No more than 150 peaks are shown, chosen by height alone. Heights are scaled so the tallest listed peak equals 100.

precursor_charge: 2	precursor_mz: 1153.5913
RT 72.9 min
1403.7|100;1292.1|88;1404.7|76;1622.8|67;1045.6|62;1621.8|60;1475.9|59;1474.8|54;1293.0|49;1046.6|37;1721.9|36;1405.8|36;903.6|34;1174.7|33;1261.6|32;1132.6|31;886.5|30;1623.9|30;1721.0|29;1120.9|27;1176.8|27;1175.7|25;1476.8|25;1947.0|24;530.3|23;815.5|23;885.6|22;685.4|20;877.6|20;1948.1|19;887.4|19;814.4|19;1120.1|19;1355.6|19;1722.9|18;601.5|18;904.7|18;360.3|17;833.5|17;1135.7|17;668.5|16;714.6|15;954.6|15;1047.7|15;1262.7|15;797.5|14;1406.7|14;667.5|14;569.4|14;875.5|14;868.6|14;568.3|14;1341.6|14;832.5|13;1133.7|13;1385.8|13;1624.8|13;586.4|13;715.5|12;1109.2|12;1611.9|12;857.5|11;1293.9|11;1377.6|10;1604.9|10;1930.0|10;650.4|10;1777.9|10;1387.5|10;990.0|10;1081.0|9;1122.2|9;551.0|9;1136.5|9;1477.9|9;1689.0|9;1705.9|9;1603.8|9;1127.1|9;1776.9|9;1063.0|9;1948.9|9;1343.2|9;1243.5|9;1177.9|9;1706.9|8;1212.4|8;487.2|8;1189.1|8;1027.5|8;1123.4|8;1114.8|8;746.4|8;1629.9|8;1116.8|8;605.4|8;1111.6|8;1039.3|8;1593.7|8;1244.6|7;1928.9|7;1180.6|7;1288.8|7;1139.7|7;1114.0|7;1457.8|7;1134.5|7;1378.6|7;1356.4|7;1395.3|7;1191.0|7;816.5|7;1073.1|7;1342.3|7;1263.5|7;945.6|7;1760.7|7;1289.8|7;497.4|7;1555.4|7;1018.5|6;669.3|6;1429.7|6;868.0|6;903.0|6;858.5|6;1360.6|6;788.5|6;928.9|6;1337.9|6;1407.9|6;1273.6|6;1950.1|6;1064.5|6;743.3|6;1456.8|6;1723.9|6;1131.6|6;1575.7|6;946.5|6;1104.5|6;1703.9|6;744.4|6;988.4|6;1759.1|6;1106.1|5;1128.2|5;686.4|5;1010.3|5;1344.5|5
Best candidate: DNVASVVFADNEPAYLAGIAAAK
ID confidence: 0.99
Next best: none
Modified residues: none
Elemental formula: C103H160N26O34
Intensity explained: 55%
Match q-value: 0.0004
Source protein: Membrane protein (tmpC_2, A0A0H1U3E5)
Position in protein: 135-157
Order not fixed by the main ion series: D1-S5, P13-A14, G18-I19, A20-K23
Annotation: y4 at 360.3, y6 at 530.3, y7 at 601.5, y8 at 714.6, y9 at 877.6, y11 at 1045.6, y12 at 1174.7, y13 at 1288.8, y14 at 1403.7, y15 at 1474.8, y16 at 1621.8, y17 at 1721.0, b5 at 487.2, b6 at 586.4, b7 at 685.4, b8 at 832.5, b9 at 903.6, b10 at 1018.5, b11 at 1132.6, b12 at 1261.6, b14 at 1429.7, b16 at 1705.9, b17 at 1776.9, b19 at 1947.0, y14-H2O at 1385.8, y15-H2O at 1456.8, y15-NH3 at 1457.8, y17-NH3 at 1703.9, b6-H2O at 568.3, b6-NH3 at 569.4, b8-H2O at 814.4, b8-NH3 at 815.5, b9-H2O at 885.6, b9-NH3 at 886.5, b12-H2O at 1243.5, b13-NH3 at 1341.6, b15-NH3 at 1575.7, b19-H2O at 1928.9, b19-NH3 at 1930.0, a9 at 875.5, b7 iso1 at 686.4, b8-NH3 iso1 at 816.5, b9-NH3 iso1 at 887.4, b9 iso1 at 904.7, y11 iso1 at 1046.6, b11 iso1 at 1133.7, y12 iso1 at 1175.7, b12 iso1 at 1262.7, y13 iso1 at 1289.8, y14 iso1 at 1404.7, y15 iso1 at 1475.9, y16 iso1 at 1622.8, b16 iso1 at 1706.9, y17 iso1 at 1721.9, b17 iso1 at 1777.9, b19 iso1 at 1948.1

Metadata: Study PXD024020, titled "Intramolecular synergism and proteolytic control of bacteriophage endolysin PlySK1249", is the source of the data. The study covers Streptococcus agalactiae FSL S3-026 and Streptococcus dysgalactiae subsp. equisimilis SK1249. Proteins were digested with trypsin. MS2 resolution: low (0.5 m/z tolerance).